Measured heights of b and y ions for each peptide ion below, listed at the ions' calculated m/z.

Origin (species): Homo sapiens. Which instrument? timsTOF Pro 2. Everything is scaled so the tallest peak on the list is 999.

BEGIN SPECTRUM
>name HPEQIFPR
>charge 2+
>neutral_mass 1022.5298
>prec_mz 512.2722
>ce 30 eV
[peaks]
886.478/999 [y7]
789.425/891 [y6]
660.383/835 [y5]
364.162/510 [b3]
532.324/376 [y4]
752.373/342 [b6]
605.304/298 [b5]
849.425/285 [b7]
419.240/43 [y3]
END SPECTRUM

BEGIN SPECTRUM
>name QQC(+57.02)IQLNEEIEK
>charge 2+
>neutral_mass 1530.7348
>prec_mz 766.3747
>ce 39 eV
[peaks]
417.155/999 [b3]
1002.510/999 [y8]
1115.594/889 [y9]
761.368/706 [y6]
647.325/669 [y5]
END SPECTRUM

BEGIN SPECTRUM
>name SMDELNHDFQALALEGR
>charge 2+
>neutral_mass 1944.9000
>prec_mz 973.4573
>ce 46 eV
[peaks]
463.149/999 [b4]
857.484/639 [y8]
658.388/534 [y6]
334.107/493 [b3]
942.362/453 [b8]
1401.610/380 [b12]
1483.765/380 [y13]
1256.638/368 [y11]
729.425/344 [y7]
361.183/328 [y3]
827.335/324 [b7]
1089.431/311 [b9]
576.233/283 [b5]
690.276/283 [b6]
545.304/279 [y5]
1119.579/279 [y10]
1217.489/271 [b10]
1288.526/158 [b11]
1004.552/81 [y9]
474.267/36 [y4]
END SPECTRUM